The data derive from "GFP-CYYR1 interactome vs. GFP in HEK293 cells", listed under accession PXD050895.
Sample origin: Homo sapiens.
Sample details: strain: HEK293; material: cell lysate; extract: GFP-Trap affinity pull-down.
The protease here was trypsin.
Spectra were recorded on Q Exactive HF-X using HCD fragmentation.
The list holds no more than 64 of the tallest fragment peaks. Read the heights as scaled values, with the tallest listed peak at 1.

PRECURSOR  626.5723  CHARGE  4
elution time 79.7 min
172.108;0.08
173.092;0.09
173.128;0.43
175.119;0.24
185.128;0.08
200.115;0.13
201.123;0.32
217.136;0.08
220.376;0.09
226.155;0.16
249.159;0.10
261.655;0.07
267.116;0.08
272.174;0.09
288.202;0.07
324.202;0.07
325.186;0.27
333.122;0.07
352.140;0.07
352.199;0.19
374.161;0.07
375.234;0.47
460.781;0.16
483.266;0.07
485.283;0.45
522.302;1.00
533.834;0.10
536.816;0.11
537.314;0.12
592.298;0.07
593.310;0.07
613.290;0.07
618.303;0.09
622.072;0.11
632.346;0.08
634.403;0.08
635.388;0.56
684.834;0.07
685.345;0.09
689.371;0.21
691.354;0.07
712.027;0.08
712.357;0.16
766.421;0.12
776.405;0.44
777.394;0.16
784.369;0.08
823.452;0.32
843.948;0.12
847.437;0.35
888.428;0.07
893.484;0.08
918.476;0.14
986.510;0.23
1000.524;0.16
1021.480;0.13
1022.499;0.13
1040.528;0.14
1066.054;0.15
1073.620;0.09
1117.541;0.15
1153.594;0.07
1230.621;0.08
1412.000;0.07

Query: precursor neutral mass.
Result 2502.260 Da; calc: (m/z − 1.00728) × 4.

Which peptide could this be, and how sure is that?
{"QAGIPKEEEYKLMYGMLFSIR": "99%"}

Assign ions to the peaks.
175.119 is y1 | 288.202 is y2 | 375.234 is y3 | 522.302 is y4 | 261.655 is y4++ | 635.388 is y5 | 766.421 is y6 | 823.452 is y7 | 986.510 is y8 | 1117.541 is y9 | 712.027 is y17+++ | 352.199 is b4-H2O | 685.345 is b12-NH3++ | 172.108 is a2 | 622.072 is p-H2O++++ | 712.357 is y17+++ iso1

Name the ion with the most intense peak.
Assignment for m/z 522.302: y4, i.e. the last 4 residues (FSIR), charge 1+.

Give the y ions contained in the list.
y1, y2, y3, y4, y5, y6, y7, y8, y9 and y17.

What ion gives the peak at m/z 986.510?
The ion observed at m/z 986.510 is y8. It represents the last 8 residues (YGMLFSIR), charge 1+.